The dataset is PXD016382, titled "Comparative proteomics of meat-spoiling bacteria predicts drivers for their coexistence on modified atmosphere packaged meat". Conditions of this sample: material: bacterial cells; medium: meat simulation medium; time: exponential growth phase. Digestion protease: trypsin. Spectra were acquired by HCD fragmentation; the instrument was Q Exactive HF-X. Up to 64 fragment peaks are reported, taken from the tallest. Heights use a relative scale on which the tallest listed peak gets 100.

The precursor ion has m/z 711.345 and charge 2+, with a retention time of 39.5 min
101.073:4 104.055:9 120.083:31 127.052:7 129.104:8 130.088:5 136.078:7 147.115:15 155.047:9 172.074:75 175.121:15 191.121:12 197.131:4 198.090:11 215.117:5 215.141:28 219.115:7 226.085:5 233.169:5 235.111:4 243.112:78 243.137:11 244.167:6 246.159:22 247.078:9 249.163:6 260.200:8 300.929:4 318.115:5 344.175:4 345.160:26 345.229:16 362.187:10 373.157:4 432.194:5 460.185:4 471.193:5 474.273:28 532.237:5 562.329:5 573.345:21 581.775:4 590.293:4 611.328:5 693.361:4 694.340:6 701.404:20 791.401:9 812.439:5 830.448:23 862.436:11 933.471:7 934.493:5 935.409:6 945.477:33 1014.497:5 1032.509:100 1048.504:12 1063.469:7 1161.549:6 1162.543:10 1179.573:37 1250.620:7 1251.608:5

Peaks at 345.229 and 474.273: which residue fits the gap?
The observed gap, 129.044, agrees with the residue mass of glutamate (E), 129.043.

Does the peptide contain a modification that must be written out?
The answer is no.

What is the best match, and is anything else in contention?
* GNAFSDEQVEVAR	0.99

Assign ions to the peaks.
Q immonium 101.073
F immonium 120.083
b2-NH3 155.047
b2 172.074
y1 175.121
internal AF-CO 191.121
a3 215.117
internal AF 219.115
b3-NH3 226.085
internal FS 235.111
b3 243.112
y2 246.159
y3 345.229
b4-NH3 373.157
b5-NH3 460.185
y4 474.273
y5 573.345
y10-NH3 2+ 581.775
y10 2+ 590.293
y6 701.404
y7-H2O 812.439
y7 830.448
y8 945.477
y9-H2O 1014.497
y9 1032.509
y10-NH3 1162.543
y10 1179.573
y11 1250.620
Probable co-eluting peptide: EIMDAANDTGASVK [z=2] - y1 147.115, b2 243.137, y6 562.329, y8 791.401, y9 862.436, y10 933.471, y11 1048.504